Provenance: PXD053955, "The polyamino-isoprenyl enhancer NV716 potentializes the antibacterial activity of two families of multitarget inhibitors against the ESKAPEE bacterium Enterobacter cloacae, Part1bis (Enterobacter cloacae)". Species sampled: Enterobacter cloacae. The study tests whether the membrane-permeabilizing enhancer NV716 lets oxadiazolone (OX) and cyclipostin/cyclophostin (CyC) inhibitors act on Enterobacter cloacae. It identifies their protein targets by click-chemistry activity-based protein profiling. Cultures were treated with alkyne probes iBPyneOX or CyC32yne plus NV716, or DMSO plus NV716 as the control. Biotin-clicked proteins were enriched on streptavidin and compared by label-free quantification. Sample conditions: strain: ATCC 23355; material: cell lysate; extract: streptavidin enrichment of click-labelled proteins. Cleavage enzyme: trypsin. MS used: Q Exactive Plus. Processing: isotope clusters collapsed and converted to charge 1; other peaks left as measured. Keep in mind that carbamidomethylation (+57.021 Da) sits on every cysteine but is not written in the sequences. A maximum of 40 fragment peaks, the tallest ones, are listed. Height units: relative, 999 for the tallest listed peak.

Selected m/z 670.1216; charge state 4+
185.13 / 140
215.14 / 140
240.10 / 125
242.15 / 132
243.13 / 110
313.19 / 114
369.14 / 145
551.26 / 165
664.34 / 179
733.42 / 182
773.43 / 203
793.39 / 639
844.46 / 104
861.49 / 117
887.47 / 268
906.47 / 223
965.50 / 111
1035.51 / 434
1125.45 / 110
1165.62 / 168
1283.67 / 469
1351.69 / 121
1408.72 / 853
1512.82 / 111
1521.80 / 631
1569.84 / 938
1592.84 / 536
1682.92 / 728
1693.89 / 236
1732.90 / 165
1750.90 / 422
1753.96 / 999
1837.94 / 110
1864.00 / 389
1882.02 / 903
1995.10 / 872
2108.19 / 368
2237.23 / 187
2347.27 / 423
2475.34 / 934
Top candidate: ALQQEIIQALGTKPAIDANEEIRR
Match probability: 99%
Close rivals: none in contention
Chemical formula: C115H197N35O38; Theoretical neutral mass: 2676.4559 Da; Precursor mass error: +0.5 ppm; Explained intensity: 61%; Cleavages seen: 13 of 23; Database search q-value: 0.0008; Protein's organism: Enterobacter cloacae; Observed mass: 2676.457 Da; Order not fixed by the main ion series: A1-L2, T12-K13, P14-D17, A18-I22
Labelled peaks:
185.13	b2
215.14	EI-CO internal
242.15	LQ internal
243.13	EI internal
313.19	b3
773.43	b15-NH3 2+
887.47	y7
1165.62	b22-NH3 2+
1283.67	y11
1512.82	y13
1569.84	y14
1682.92	y15
1753.96	y16
1864.00	y17-H2O
1882.02	y17
1995.10	y18
2108.19	y19
2237.23	y20
2347.27	b22
2475.34	y22-H2O